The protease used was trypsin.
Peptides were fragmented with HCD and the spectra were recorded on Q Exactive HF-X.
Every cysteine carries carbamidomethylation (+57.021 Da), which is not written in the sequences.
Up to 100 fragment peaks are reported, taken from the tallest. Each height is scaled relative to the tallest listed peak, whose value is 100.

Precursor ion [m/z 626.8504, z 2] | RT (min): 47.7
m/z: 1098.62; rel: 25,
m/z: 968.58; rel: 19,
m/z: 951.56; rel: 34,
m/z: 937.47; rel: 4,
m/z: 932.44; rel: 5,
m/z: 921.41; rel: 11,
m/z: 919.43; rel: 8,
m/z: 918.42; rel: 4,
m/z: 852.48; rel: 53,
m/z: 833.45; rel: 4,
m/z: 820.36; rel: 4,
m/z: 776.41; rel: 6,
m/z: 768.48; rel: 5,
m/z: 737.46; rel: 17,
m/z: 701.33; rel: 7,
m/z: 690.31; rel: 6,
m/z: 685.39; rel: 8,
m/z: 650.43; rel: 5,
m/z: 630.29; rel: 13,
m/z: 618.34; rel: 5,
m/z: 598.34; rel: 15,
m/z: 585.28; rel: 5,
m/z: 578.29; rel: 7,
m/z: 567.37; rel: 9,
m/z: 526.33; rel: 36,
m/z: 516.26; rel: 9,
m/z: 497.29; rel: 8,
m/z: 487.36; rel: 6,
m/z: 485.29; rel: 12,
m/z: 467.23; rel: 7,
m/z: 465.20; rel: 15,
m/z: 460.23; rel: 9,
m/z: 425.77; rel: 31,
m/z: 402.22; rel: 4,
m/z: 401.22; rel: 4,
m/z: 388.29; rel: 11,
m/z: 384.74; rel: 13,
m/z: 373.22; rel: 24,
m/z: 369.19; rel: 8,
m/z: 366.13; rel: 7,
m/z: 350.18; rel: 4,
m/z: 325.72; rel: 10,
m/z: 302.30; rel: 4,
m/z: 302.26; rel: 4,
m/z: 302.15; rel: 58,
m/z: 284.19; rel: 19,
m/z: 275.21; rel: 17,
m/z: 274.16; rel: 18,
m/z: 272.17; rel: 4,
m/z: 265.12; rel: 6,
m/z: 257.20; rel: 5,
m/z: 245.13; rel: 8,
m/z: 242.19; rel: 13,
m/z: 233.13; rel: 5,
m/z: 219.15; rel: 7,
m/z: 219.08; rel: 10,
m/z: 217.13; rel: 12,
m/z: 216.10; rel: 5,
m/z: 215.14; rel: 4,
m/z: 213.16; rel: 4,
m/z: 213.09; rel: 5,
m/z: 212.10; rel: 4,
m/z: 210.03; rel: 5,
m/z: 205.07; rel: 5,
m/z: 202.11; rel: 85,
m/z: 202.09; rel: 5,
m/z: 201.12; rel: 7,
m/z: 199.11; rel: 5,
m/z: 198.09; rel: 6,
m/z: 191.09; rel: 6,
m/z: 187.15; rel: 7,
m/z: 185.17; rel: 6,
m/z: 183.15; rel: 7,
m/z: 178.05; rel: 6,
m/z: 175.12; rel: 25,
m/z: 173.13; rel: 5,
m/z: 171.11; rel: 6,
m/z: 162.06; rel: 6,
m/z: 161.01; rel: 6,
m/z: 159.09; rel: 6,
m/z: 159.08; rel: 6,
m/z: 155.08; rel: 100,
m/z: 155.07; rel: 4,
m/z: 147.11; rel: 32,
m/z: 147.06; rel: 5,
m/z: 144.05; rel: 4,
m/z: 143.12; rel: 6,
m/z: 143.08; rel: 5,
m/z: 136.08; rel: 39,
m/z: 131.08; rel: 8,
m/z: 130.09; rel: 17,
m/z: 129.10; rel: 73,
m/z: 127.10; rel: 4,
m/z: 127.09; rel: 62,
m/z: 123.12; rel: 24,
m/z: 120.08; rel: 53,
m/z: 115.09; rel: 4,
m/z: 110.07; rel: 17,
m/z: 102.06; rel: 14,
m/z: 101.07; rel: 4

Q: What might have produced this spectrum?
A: GPFVDSYVLKK
Match probability: 99%

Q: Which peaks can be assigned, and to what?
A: Imm-F 120.08; a2 127.09; y1-18 129.10; y1-17 130.09; Imm-Y 136.08; y1 147.11; b2 155.08; int. VL-28 185.17; int. VL 213.16; int. PF-28 217.13; int. LK 242.19; int. PF 245.13; y2-18 257.20; a3 274.16; y2 275.21; b3 302.15; int. SYV 350.18; int. DSY 366.13; a4 373.22; y3 388.29; b4 401.22; int. VDSY 465.20; y4 487.36; y10(2+) 598.34; prec-17(2+) 618.34; y5 650.43; y6 737.46; y7 852.48; y8 951.56; y9 1098.62

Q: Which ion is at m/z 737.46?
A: Peak at m/z 737.46, assigned y6: the last 6 residues (SYVLKK), charge 1+.